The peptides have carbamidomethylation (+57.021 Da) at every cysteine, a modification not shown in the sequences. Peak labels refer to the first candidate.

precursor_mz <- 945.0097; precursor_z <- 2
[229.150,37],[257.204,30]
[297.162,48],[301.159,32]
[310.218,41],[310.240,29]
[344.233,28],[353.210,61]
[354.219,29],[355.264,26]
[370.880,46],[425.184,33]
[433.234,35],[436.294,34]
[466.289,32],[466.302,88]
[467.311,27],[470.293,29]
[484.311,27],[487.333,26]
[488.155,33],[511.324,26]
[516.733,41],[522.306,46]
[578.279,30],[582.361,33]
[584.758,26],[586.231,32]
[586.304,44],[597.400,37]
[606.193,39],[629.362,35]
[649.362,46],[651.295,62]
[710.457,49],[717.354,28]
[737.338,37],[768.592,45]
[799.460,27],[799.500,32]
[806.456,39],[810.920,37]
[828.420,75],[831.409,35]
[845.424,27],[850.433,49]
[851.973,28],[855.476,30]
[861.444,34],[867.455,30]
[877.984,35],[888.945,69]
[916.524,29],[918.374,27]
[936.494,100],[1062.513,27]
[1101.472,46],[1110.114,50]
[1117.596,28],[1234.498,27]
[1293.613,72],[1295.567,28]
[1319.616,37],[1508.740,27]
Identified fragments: 586.304 is y5, 828.420 is y7 +LE, 484.311 is b5, 597.400 is b6 +L, 799.460 is b8 +SD, 466.302 is b5-H2O, 936.494 is prec-NH3++
Interpretation: VGILTLSDYVLELGHPY, low
Observed mass: 1888.005 Da

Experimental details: Source species: Homo sapiens. Experimental condition: material: esophagogastric junction tissue. enzyme=trypsin. Spectra were acquired on autoflex.